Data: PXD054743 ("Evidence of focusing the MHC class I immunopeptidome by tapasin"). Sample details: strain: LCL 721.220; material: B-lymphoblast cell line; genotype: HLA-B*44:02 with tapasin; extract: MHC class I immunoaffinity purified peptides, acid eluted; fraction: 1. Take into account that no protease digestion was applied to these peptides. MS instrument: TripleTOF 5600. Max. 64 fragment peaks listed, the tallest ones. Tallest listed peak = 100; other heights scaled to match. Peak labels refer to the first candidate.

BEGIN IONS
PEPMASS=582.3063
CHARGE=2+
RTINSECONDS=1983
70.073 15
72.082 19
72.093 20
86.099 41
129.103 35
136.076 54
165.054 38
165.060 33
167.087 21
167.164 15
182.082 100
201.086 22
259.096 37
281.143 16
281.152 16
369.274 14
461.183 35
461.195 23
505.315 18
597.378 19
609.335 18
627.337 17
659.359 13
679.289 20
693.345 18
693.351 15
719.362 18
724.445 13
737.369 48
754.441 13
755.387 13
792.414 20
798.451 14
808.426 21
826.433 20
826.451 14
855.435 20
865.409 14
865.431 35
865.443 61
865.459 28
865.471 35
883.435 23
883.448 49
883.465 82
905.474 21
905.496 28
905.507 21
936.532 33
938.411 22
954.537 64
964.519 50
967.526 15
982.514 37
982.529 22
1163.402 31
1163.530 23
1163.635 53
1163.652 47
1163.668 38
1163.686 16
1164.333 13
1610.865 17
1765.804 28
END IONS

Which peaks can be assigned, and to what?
{"y1": 182.082, "y2": 281.152, "y8": 905.507, "b2": 259.096, "b5": 627.337, "b7": 826.433, "b8": 883.465, "b9": 982.529, "b5-H2O": 609.335, "b7-H2O": 808.426, "b8-H2O": 865.459, "b9-H2O": 964.519, "a7": 798.451, "a9": 954.537, "imm V": 72.082, "imm L/I": 86.099, "imm Y": 136.076}

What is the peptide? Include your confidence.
{"EEVIRQAGVY": 0.99}

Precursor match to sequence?
The mass error is -0.2 ppm, as the calculated m/z is 582.3064.

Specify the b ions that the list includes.
b2, b5, b7, b8 and b9.

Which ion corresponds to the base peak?
The ion observed at m/z 182.082 is y1. It represents the last residue (Y), charge 1+.